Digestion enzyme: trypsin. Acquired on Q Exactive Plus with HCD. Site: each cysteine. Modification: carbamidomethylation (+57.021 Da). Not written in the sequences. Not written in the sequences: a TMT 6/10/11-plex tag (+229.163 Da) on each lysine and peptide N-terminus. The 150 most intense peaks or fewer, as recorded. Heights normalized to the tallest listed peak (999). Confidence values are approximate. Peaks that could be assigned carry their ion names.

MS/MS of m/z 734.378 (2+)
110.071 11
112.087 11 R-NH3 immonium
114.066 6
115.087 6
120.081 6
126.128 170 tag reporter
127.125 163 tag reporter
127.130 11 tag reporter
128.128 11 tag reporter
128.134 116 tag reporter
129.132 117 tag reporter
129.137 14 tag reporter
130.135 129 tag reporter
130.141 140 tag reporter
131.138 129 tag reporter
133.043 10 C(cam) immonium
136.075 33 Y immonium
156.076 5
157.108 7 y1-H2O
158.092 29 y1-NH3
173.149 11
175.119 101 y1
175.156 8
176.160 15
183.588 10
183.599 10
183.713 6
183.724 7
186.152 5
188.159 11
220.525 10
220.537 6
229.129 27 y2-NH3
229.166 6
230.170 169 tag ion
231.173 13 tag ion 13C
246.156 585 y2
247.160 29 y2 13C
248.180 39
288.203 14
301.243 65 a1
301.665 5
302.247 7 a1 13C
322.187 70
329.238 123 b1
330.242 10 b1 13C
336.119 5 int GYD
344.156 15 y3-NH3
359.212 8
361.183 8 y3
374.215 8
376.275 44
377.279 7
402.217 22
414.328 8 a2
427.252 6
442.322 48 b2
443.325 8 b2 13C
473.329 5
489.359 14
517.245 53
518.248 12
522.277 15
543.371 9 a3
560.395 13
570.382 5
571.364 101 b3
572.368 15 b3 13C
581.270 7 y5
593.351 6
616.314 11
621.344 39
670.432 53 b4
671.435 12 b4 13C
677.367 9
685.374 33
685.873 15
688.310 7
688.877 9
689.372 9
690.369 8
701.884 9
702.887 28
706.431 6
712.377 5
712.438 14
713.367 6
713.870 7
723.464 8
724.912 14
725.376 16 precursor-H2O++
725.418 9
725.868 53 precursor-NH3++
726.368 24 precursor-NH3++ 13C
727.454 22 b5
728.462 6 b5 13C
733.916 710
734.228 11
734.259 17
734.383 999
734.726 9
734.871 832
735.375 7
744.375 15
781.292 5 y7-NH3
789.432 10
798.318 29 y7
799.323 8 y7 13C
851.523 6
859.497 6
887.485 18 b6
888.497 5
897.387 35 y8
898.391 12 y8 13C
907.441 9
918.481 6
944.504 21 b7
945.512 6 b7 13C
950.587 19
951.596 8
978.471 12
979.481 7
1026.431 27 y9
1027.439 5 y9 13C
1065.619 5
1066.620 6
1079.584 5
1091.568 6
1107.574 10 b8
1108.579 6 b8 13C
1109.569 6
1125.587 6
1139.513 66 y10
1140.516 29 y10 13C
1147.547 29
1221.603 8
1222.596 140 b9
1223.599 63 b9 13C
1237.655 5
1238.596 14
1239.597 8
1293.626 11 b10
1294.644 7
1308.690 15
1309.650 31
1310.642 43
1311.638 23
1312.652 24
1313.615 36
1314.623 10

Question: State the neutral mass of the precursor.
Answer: 1466.741 Da, the result of (m/z minus 1.00728) times 2.

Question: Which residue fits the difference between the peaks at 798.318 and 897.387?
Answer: Delta = 99.069; match: valine (V) (residue mass 99.068).

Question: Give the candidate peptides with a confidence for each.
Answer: VLEVGCGYDAR
Confidence in the match: almost certain
Other candidates: none
Probable co-eluting peptide: GDDVQYALK [z=2] - 376.275 y1; 402.217 b2; 489.359 y2; 517.245 b3; 560.395 y3; 616.314 b4; 723.464 y4; 744.375 b5; 851.523 y5; 950.587 y6; 978.471 b7; 1065.619 y7